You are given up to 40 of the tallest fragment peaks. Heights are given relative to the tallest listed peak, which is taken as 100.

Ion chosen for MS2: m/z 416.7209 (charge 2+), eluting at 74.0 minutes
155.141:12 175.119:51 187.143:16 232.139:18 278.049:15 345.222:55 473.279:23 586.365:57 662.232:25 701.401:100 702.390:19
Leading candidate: MDIQLGR - 0.95
Modifications: none | Molecular formula: C34H61N11O11S | Theoretical neutral mass: 831.4273 Da | Error: -0.0 ppm | Cleavages seen: 5 of 6 | Precursor neutral mass: 831.427 Da
Marked peaks:
155.141 12 ?
175.119 51 y1
187.143 16 ?
232.139 18 y2
278.049 15 ?
345.222 55 y3
473.279 23 y4
586.365 57 y5
662.232 25 ?
701.401 100 ?
702.390 19 ?

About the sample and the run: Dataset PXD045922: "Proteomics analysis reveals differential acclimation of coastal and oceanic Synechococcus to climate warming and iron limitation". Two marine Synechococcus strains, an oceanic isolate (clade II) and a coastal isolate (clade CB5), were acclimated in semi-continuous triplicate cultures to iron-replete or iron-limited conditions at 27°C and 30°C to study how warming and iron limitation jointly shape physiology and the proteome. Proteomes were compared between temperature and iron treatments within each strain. Sample conditions: organism: Synechococcus sp; material: cells; medium: Aquil synthetic seawater. The digesting enzyme was trypsin. Acquired on Q Exactive.